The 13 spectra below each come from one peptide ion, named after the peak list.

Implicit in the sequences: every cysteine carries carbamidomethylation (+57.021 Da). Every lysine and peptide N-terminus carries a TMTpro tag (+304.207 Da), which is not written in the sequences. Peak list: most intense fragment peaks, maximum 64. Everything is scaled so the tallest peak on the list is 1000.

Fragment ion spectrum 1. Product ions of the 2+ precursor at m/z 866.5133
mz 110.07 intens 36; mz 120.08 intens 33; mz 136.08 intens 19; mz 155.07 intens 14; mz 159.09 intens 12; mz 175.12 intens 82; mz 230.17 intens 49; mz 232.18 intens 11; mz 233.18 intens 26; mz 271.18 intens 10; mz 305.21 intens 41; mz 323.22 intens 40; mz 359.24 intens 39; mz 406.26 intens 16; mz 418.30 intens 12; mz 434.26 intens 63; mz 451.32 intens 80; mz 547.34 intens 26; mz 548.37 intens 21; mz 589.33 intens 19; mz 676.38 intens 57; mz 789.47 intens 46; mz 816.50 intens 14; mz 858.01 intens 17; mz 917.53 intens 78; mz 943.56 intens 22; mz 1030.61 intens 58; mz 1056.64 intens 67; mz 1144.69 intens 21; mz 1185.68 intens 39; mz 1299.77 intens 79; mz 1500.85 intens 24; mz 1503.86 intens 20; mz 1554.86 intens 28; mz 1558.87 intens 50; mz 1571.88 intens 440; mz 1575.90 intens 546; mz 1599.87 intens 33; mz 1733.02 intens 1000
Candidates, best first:
1) ELELQILTEAIR (99%)
PTMs: only the fixed ones
Theoretical neutral mass: 1731.0103 Da
Precursor neutral mass: 1731.012 Da
Order not shown by the fragments: T8-E9, A10-I11
Ions assigned:
175.12	y1
359.24	y3
589.33	y5
943.56	y8
1056.64	y9
1185.68	y10
434.26	b1
547.34	b2
676.38	b3
789.47	b4
917.53	b5
1030.61	b6
271.18	y2-NH3
406.26	a1
305.21	intact tag

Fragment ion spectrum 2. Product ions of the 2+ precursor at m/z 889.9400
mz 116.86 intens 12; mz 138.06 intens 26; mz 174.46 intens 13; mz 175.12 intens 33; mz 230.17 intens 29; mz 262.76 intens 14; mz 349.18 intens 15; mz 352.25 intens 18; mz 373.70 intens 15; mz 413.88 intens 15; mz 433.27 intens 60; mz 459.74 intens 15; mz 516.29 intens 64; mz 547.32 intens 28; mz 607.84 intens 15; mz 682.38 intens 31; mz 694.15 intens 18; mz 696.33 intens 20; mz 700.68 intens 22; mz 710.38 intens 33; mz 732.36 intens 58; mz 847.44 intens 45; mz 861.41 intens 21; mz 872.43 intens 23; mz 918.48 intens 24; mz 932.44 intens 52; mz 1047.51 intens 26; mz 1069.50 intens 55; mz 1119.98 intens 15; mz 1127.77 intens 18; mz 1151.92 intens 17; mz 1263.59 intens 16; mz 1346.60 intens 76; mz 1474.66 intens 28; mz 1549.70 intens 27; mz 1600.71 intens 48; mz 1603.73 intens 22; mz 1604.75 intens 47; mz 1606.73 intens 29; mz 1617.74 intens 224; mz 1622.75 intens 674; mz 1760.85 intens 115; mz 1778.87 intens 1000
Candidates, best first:
1) QNYHAESEAGVNR (99%)
PTMs: only the fixed ones
Theoretical neutral mass: 1777.8668 Da
Precursor neutral mass: 1777.865 Da
Order not shown by the fragments: S7-E8, A9-G10, V11-N12
Ions assigned:
175.12	y1
516.29	y5
732.36	y7
861.41	y8
932.44	y9
1069.50	y10
1346.60	y12
433.27	b1
547.32	b2
710.38	b3
847.44	b4
918.48	b5
1047.51	b6
1263.59	b8
696.33	b10^2
1604.75	b12
682.38	a3
1778.87	prec

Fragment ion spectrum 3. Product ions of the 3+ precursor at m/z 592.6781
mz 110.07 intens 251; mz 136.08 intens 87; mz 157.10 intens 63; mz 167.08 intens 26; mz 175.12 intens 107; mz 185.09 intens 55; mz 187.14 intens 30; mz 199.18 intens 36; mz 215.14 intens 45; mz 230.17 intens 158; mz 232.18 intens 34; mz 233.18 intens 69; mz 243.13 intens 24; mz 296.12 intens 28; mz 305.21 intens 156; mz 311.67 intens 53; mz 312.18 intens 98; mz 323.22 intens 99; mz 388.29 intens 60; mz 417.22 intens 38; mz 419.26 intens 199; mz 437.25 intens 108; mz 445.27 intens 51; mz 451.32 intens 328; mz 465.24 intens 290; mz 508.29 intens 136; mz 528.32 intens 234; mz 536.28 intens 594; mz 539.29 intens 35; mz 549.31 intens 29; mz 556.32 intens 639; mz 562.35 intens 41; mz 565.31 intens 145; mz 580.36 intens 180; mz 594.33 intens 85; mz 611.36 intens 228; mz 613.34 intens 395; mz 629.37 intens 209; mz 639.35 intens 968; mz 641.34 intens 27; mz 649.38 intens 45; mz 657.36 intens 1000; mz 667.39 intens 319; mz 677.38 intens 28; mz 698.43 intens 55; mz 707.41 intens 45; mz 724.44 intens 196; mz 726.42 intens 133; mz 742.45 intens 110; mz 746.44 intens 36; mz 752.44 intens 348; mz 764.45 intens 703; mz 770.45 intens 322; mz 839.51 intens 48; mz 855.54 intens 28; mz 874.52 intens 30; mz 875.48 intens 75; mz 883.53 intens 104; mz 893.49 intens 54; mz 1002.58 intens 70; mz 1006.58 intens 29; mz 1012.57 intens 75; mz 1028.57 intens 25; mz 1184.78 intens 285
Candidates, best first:
1) NHTLLEPSEK (99%)
PTMs: only the fixed ones
Theoretical neutral mass: 1775.0074 Da
Precursor neutral mass: 1775.012 Da
Order not shown by the fragments: none
Ions assigned:
451.32	y1
580.36	y2
667.39	y3
764.45	y4
893.49	y5
1006.58	y6
419.26	b1
556.32	b2
657.36	b3
770.45	b4
883.53	b5
1012.57	b6
562.35	y2-H2O
649.38	y3-H2O
746.44	y4-H2O
875.48	y5-H2O
539.29	b2-NH3
639.35	b3-H2O
752.44	b4-H2O
528.32	a2
629.37	a3
742.45	a4
855.54	a5
157.10	PS-CO internal
167.08	PS-H2O internal
185.09	PS internal
187.14	TL-CO internal
215.14	TL internal
243.13	LE internal
110.07	imm(H)
305.21	intact tag

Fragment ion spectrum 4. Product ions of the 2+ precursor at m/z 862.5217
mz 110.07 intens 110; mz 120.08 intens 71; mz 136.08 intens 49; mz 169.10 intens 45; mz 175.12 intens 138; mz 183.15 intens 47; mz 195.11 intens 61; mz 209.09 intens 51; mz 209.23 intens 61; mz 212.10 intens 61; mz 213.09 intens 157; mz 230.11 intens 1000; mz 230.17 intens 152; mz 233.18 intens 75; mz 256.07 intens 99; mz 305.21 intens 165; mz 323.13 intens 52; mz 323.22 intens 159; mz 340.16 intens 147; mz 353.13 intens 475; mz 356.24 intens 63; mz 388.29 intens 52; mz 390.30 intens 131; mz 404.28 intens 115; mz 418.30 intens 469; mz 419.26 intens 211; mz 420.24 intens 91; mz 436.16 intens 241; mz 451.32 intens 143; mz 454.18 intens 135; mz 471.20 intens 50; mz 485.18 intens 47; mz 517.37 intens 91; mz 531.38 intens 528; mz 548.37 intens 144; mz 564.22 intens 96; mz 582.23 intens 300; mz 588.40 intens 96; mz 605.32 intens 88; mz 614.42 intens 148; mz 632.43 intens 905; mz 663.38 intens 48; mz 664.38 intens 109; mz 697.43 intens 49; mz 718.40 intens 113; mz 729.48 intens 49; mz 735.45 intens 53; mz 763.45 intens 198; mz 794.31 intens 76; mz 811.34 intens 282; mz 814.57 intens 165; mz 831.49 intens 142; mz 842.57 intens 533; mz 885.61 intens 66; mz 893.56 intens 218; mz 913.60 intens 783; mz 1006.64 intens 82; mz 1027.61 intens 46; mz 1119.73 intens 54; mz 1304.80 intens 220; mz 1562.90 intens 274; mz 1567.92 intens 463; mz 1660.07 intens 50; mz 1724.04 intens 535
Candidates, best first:
1) DGQILPVPNIVVR (90%)
PTMs: only the fixed ones
Theoretical neutral mass: 1723.0317 Da
Precursor neutral mass: 1723.029 Da
Order not shown by the fragments: G2-Q3, P6-V7, P8-V12
Ions assigned:
175.12	y1
697.43	y6
893.56	y8
1006.64	y9
1119.73	y10
1304.80	y12
420.24	b1
605.32	b3
718.40	b4
831.49	b5
1027.61	b7
1724.04	prec
305.21	intact tag

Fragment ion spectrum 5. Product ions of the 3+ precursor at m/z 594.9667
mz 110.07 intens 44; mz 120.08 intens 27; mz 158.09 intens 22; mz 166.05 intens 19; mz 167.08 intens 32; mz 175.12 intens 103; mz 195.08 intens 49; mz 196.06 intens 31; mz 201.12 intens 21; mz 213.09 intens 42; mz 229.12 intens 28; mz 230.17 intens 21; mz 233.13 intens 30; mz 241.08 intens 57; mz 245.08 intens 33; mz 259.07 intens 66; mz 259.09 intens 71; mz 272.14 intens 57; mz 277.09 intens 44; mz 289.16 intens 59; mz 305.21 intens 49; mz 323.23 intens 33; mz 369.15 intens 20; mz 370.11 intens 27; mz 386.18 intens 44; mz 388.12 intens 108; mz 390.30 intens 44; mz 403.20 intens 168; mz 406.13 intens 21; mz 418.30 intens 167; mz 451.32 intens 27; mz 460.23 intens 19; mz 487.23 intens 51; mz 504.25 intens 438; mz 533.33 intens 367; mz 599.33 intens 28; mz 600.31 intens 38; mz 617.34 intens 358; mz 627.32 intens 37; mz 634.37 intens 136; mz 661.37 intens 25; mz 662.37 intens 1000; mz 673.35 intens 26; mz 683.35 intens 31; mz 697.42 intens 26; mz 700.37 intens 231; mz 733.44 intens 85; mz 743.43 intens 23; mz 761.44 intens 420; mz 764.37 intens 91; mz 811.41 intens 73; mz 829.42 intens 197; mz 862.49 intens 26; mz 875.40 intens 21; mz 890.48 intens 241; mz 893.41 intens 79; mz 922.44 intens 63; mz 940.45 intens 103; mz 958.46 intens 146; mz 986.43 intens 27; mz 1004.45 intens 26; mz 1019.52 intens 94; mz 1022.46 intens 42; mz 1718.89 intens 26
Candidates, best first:
1) IDEVEEM[Oxidation]LTNNR (99%)
PTMs: oxidation on M7
Theoretical neutral mass: 1781.8790 Da
Precursor neutral mass: 1781.878 Da
Order not shown by the fragments: none
Ions assigned:
175.12	y1
289.16	y2
403.20	y3
504.25	y4
617.34	y5
764.37	y6
893.41	y7
1022.46	y8
418.30	b1
533.33	b2
662.37	b3
761.44	b4
890.48	b5
1019.52	b6
158.09	y1-NH3
272.14	y2-NH3
386.18	y3-NH3
487.23	y4-NH3
599.33	y5-H2O
600.31	y5-NH3
700.37	y6-CH4SO
829.42	y7-CH4SO
875.40	y7-H2O
958.46	y8-CH4SO
1004.45	y8-H2O
743.43	b4-H2O
390.30	a1
634.37	a3
733.44	a4
862.49	a5
201.12	EV-CO internal
229.12	EV internal
241.08	EE-H2O internal
245.08	DE internal
259.07	EM[Oxidation]-H2O internal
259.09	EE internal
277.09	EM[Oxidation] internal
388.12	EEM[Oxidation]-H2O internal
406.13	EEM[Oxidation] internal
305.21	intact tag

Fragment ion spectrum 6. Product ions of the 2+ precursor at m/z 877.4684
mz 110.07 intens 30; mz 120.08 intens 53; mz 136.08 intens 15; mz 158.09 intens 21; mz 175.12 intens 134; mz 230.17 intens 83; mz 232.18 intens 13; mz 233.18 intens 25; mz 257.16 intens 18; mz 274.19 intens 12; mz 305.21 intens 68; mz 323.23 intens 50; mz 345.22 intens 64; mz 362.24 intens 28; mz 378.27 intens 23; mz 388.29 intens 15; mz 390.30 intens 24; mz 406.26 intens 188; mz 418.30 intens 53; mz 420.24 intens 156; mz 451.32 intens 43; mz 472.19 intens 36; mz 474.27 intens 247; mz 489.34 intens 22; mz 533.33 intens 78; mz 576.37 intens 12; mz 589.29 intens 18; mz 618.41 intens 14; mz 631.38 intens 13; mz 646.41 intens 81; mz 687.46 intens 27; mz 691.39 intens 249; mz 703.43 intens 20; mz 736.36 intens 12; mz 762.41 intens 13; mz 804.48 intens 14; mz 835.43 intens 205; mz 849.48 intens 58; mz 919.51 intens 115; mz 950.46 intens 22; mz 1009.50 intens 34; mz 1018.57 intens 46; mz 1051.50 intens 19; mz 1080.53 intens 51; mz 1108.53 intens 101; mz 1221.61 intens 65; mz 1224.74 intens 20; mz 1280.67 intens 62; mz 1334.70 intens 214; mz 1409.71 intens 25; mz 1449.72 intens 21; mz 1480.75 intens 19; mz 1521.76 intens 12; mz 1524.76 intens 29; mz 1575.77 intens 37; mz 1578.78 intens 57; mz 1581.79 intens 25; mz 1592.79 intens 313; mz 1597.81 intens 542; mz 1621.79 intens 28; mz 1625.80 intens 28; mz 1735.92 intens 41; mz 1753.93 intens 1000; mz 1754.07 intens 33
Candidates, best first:
1) DLLGTDVFDEAVR (99%)
PTMs: only the fixed ones
Theoretical neutral mass: 1752.9219 Da
Precursor neutral mass: 1752.922 Da
Order not shown by the fragments: none
Ions assigned:
175.12	y1
274.19	y2
345.22	y3
474.27	y4
589.29	y5
736.36	y6
835.43	y7
950.46	y8
1051.50	y9
1108.53	y10
1221.61	y11
1334.70	y12
420.24	b1
533.33	b2
646.41	b3
703.43	b4
804.48	b5
919.51	b6
1018.57	b7
1280.67	b9
1409.71	b10
1480.75	b11
158.09	y1-NH3
257.16	y2-NH3
618.41	a3
1753.93	prec
120.08	imm(F)
305.21	intact tag

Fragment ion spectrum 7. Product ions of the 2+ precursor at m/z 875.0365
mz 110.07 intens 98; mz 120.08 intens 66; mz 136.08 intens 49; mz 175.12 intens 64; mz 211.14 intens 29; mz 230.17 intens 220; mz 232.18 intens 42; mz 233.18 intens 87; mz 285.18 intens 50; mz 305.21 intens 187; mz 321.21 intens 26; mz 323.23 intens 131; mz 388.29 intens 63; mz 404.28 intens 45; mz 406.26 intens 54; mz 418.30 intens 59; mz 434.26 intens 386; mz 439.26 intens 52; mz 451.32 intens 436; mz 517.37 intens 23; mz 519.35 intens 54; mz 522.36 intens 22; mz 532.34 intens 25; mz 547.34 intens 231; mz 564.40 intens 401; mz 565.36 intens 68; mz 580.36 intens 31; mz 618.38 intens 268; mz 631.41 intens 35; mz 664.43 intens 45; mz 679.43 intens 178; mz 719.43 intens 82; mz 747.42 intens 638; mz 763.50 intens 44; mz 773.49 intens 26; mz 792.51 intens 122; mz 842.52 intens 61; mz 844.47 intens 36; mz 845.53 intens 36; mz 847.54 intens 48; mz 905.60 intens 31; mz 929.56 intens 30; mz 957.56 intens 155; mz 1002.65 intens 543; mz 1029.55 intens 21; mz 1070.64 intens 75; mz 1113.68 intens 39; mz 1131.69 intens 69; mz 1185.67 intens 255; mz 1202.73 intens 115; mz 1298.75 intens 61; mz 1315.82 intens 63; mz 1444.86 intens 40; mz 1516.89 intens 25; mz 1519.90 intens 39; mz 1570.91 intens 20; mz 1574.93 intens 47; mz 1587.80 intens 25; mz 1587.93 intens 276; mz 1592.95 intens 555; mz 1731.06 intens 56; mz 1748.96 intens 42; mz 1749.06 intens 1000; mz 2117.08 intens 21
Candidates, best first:
1) EIAEPLLDLK (99%)
PTMs: only the fixed ones
Theoretical neutral mass: 1748.0581 Da
Precursor neutral mass: 1748.058 Da
Order not shown by the fragments: none
Ions assigned:
451.32	y1
564.40	y2
679.43	y3
792.51	y4
905.60	y5
1002.65	y6
1131.69	y7
1202.73	y8
1315.82	y9
434.26	b1
547.34	b2
618.38	b3
747.42	b4
844.47	b5
957.56	b6
1070.64	b7
1185.67	b8
1298.75	b9
1113.68	y7-H2O
406.26	a1
519.35	a2
719.43	a4
929.56	a6
1749.06	prec
211.14	PL internal
439.26	PLLD internal
305.21	intact tag

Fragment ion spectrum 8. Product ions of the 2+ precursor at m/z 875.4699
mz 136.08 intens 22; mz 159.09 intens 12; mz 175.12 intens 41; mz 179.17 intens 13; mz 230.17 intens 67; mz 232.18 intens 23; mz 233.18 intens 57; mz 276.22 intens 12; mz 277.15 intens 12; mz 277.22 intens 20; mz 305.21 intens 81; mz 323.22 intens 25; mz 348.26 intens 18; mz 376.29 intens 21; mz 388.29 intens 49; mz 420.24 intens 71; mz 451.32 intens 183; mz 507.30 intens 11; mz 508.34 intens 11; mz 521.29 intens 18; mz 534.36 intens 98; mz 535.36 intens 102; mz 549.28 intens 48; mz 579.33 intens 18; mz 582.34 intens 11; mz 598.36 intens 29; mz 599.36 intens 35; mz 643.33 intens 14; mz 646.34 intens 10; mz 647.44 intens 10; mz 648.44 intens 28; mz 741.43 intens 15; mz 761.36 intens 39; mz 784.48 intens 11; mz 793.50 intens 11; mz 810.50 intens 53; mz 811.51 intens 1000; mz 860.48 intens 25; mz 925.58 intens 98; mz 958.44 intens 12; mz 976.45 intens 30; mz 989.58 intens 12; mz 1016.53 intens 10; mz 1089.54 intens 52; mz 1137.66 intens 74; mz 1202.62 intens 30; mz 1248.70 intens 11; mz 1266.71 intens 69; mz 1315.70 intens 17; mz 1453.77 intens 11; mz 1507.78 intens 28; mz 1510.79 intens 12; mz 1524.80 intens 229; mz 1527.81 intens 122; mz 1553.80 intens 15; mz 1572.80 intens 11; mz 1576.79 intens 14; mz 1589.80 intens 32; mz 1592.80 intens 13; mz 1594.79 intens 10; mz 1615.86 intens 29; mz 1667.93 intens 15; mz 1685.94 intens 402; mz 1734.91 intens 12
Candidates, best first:
1) DEPDTNLLLLM[Oxidation]R (90%)
PTMs: oxidation on M11
Theoretical neutral mass: 1748.9303 Da
Precursor neutral mass: 1748.925 Da
Order not shown by the fragments: T5-N6, L10-M11
Ions assigned:
175.12	y1
989.58	y8
420.24	b1
549.28	b2
646.34	b3
761.36	b4
976.45	b6
1089.54	b7
1202.62	b8
1315.70	b9
925.58	y8-CH4SO
1137.66	y10-CH4SO
1266.71	y11-CH4SO
958.44	b6-H2O
521.29	a2
305.21	intact tag

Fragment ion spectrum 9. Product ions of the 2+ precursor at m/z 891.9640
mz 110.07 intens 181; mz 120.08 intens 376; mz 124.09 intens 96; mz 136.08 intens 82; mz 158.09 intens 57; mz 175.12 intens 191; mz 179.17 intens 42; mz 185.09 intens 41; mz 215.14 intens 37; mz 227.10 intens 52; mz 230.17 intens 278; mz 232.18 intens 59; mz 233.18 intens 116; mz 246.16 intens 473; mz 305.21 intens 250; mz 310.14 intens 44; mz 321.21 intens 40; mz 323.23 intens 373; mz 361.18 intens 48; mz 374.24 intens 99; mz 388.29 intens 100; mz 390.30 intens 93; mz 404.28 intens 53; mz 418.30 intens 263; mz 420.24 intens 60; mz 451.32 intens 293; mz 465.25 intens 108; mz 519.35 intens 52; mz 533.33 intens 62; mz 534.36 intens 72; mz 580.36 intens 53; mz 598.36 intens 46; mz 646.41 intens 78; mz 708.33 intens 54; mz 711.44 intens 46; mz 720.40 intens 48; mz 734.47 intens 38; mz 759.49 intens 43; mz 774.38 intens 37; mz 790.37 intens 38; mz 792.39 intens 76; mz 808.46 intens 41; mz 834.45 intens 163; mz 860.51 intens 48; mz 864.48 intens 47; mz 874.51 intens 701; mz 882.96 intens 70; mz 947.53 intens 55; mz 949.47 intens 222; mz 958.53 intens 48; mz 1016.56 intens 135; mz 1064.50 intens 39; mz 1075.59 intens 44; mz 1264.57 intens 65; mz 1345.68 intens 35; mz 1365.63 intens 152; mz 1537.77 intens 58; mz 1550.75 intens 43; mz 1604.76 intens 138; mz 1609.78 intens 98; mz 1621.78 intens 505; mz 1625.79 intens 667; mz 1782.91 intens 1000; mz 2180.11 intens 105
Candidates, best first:
1) LTAEDLQAFEDAR (99%)
PTMs: only the fixed ones
Theoretical neutral mass: 1781.9120 Da
Precursor neutral mass: 1781.913 Da
Order not shown by the fragments: A3-E4, A8-E10
Ions assigned:
175.12	y1
246.16	y2
361.18	y3
708.33	y6
949.47	y8
1064.50	y9
1264.57	y11
1365.63	y12
418.30	b1
519.35	b2
834.45	b5
947.53	b6
1075.59	b7
1537.77	b11
158.09	y1-NH3
390.30	a1
882.96	prec-H2O^2
1782.91	prec
120.08	imm(F)
305.21	intact tag

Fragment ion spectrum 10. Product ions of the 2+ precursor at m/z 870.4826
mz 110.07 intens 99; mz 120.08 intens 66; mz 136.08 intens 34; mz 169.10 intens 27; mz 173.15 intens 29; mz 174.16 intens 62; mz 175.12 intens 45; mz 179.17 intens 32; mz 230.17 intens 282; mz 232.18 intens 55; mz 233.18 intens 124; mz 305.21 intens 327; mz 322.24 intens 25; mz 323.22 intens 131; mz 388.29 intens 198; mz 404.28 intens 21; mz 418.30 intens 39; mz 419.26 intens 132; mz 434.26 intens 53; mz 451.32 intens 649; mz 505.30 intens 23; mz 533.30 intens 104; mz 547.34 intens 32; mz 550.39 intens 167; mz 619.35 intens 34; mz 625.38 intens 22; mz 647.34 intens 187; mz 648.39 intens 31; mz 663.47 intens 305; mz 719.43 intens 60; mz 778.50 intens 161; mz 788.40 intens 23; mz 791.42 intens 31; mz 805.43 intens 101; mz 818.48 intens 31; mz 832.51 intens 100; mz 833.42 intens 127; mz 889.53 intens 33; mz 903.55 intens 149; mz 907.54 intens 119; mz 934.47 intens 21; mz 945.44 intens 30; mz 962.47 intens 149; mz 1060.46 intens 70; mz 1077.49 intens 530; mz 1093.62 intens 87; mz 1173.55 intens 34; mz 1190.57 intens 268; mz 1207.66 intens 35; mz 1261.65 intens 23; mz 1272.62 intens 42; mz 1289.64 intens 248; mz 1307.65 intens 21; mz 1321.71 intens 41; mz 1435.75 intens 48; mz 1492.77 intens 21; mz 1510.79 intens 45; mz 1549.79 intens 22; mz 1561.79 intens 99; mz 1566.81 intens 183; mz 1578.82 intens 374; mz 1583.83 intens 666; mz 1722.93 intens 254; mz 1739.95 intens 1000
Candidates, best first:
1) NNNWEDLVK (99%)
PTMs: only the fixed ones
Theoretical neutral mass: 1738.9499 Da
Precursor neutral mass: 1738.951 Da
Order not shown by the fragments: none
Ions assigned:
451.32	y1
550.39	y2
663.47	y3
778.50	y4
907.54	y5
1093.62	y6
1207.66	y7
1321.71	y8
419.26	b1
533.30	b2
647.34	b3
833.42	b4
962.47	b5
1077.49	b6
1190.57	b7
1289.64	b8
889.53	y5-H2O
945.44	b5-NH3
1060.46	b6-NH3
1173.55	b7-NH3
1272.62	b8-NH3
505.30	a2
619.35	a3
805.43	a4
934.47	a5
1261.65	a8
1739.95	prec
305.21	intact tag

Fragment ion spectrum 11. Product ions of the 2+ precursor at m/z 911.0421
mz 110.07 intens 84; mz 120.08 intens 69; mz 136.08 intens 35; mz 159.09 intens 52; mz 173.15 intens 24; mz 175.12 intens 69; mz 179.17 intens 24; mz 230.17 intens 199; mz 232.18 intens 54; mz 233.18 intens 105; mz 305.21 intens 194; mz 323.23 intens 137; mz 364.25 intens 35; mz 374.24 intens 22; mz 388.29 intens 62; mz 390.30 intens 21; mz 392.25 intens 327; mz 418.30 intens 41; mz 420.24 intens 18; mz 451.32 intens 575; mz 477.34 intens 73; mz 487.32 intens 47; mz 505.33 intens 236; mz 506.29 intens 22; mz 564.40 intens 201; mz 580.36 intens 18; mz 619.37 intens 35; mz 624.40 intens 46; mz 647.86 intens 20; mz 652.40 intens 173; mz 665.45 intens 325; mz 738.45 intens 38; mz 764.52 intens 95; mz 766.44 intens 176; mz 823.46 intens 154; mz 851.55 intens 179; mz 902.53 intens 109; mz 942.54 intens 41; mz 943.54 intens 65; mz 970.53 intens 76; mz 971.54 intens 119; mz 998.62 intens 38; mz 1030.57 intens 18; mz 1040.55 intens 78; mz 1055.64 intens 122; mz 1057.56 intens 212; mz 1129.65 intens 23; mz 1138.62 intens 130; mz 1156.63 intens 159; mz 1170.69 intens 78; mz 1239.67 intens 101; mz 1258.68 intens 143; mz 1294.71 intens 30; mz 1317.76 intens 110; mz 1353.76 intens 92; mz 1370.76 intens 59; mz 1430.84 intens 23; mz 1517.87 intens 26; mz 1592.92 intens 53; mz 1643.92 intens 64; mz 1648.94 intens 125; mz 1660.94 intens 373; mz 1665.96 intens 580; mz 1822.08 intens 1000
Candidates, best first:
1) SIFNGFSVTIK (99%)
PTMs: only the fixed ones
Theoretical neutral mass: 1820.0693 Da
Precursor neutral mass: 1820.070 Da
Order not shown by the fragments: none
Ions assigned:
451.32	y1
564.40	y2
665.45	y3
764.52	y4
851.55	y5
998.62	y6
1055.64	y7
392.25	b1
505.33	b2
652.40	b3
766.44	b4
823.46	b5
970.53	b6
1057.56	b7
1156.63	b8
1370.76	b10
487.32	b2-H2O
1138.62	b8-H2O
1239.67	b9-H2O
364.25	a1
477.34	a2
624.40	a3
738.45	a4
942.54	a6
902.53	prec-NH3^2
120.08	imm(F)
305.21	intact tag

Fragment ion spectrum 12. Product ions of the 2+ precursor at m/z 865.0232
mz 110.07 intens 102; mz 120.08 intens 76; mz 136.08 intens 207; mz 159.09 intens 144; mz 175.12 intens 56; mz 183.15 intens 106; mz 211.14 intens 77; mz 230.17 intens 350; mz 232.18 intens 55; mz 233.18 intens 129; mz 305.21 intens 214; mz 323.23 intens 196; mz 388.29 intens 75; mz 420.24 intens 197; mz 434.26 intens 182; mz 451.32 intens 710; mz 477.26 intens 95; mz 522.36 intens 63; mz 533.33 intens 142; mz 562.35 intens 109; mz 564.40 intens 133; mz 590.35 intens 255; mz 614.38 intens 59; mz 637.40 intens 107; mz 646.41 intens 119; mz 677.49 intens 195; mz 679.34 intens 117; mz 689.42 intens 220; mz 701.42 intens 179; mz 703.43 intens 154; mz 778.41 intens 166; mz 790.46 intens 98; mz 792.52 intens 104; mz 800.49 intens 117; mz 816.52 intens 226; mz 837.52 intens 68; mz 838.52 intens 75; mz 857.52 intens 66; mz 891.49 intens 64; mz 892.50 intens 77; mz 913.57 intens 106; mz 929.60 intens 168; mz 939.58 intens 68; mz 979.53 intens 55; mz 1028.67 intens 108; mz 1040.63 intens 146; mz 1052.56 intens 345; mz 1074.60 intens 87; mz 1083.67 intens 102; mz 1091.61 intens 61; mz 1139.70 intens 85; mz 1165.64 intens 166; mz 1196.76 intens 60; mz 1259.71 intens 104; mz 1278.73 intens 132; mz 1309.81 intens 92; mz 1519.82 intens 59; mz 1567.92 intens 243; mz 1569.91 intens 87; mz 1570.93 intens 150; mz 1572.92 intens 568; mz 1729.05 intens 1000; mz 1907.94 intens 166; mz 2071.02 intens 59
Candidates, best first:
1) DGIVTFDLIK (99%)
PTMs: only the fixed ones
Theoretical neutral mass: 1728.0319 Da
Precursor neutral mass: 1728.032 Da
Order not shown by the fragments: none
Ions assigned:
451.32	y1
564.40	y2
677.49	y3
792.52	y4
939.58	y5
1040.63	y6
1139.70	y7
1309.81	y9
420.24	b1
477.26	b2
590.35	b3
689.42	b4
790.46	b5
1052.56	b7
1165.64	b8
1278.73	b9
562.35	a3
1729.05	prec
120.08	imm(F)
305.21	intact tag

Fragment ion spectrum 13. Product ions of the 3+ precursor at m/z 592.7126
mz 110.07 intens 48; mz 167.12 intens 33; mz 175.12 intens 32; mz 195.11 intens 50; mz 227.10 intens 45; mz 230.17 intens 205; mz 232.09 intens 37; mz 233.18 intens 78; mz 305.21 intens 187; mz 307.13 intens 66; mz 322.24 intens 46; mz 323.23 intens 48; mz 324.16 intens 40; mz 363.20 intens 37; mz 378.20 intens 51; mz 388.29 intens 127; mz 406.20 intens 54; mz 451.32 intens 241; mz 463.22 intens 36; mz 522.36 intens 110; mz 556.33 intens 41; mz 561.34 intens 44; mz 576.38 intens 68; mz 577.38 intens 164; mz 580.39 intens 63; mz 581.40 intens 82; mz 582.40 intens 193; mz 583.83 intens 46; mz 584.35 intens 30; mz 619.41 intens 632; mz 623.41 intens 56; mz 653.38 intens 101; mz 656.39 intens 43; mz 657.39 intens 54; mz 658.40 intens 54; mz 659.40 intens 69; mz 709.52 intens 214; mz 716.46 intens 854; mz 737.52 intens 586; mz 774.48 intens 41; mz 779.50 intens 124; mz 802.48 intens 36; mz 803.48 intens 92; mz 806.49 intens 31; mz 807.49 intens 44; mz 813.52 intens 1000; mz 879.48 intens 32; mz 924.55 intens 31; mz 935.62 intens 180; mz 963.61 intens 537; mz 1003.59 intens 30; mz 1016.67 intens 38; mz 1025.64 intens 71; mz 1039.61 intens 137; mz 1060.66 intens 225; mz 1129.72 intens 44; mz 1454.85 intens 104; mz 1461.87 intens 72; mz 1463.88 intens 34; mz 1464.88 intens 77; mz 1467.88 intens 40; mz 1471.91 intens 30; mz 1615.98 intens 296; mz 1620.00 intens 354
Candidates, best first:
1) KPEPPPAK (99%)
PTMs: only the fixed ones
Theoretical neutral mass: 1775.1127 Da
Precursor neutral mass: 1775.116 Da
Order not shown by the fragments: P2-E3
Ions assigned:
451.32	y1
522.36	y2
619.41	y3
716.46	y4
813.52	y5
1039.61	y7
737.52	b1
963.61	b3
1060.66	b4
924.55	y6-H2O
709.52	a1
935.62	a3
167.12	PP-CO internal
195.11	PP internal
227.10	PE internal
324.16	PEP internal
363.20	PPPA internal
305.21	intact tag

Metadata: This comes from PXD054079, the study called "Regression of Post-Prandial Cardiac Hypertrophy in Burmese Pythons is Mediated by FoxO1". Taxonomy: Python bivittatus. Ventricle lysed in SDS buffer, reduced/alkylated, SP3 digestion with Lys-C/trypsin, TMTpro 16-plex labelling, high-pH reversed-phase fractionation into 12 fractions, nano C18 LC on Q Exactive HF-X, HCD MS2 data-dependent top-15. The peptides result from digestion with trypsin. Measured on Q Exactive HF-X. Charge deconvolution was applied to those fragments whose charge was readable.